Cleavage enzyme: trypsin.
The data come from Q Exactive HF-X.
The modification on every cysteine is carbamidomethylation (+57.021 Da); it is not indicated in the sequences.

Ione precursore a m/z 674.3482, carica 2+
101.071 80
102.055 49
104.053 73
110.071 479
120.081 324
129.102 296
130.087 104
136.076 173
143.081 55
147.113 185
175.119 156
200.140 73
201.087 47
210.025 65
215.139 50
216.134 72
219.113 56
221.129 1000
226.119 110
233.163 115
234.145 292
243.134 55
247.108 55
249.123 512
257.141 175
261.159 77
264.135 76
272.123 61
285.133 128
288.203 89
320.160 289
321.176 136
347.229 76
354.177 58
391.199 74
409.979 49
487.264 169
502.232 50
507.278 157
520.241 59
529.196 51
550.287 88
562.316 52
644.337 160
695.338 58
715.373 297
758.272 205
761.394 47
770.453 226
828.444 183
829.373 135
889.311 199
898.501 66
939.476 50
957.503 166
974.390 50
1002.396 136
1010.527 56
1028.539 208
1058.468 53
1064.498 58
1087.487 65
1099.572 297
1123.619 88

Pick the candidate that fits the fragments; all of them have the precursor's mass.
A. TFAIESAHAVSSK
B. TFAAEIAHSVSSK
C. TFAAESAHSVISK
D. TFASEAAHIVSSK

B fits best.

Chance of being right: 99%
Fragment annotation:
221.129	a2
249.123	b2
110.071	immonium H
120.081	immonium F
715.373	y7
1099.572	y11
129.102	y1-H2O
234.145	y2
320.160	b3
1028.539	y10
147.113	y1
957.503	y9
644.337	y6
507.278	y5
321.176	y3
130.087	y1-NH3
550.287	y11²⁺
391.199	b4
216.134	y2-H2O
272.123	AAE internal
520.241	b5
219.113	FA internal
1010.527	y10-H2O
143.081	AA internal
243.134	EI internal
502.232	b5-H2O
939.476	y9-H2O
215.139	EI-CO internal
102.055	immonium E
201.087	AE internal
Apparently also in the isolation window: HFDENDMLISK [z=2] - b2 285.133, y3 347.229, b6 758.272, b7 889.311, b8 1002.396, y9 1064.498